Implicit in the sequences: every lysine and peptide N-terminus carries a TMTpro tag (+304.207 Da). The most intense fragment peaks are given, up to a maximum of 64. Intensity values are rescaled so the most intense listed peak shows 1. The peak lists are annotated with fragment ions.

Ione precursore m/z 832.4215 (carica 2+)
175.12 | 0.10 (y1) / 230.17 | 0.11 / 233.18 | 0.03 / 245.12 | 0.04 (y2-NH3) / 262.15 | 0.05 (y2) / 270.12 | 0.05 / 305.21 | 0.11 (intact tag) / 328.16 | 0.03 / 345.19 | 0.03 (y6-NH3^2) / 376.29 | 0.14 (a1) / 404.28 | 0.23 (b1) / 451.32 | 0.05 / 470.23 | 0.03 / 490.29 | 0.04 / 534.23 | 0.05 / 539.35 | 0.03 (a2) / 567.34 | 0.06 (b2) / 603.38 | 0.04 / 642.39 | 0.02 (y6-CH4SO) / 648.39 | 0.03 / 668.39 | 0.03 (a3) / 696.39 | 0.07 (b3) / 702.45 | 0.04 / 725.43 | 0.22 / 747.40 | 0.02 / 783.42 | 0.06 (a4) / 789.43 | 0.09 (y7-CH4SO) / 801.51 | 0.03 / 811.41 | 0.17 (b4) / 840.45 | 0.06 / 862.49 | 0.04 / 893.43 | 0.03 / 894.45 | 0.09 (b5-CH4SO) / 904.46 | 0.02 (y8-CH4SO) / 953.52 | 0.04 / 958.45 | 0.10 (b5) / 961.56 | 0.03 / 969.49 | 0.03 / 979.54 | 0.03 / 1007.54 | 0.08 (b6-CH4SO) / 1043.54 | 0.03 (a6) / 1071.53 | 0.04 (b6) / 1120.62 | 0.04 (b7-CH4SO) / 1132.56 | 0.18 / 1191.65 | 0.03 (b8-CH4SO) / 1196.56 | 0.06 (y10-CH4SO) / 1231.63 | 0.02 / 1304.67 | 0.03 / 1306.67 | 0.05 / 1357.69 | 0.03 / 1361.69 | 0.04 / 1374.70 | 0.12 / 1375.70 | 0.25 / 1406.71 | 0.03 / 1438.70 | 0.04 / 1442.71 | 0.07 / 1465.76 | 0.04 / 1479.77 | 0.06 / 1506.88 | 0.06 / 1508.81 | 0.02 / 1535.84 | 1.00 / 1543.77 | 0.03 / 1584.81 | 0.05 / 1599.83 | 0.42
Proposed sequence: VYEDM(ox)ILAM(ox)SR
Match confidence: 0.99
Modified residues: oxidation on M5 and oxidation on M9 | Calculated monoisotopic mass: 1662.8282 Da | Intensity explained: 32% | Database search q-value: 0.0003 | Protein: Myomesin 2 (Myom2, Q14BI5) | Residues: 1219-1229 | Protein's organism: Mus musculus | Observed mass: 1662.828 Da

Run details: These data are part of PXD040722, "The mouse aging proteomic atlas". This sample is of Mus musculus origin. The digest was prepared with trypsin. Acquisition was done on Orbitrap Fusion Lumos.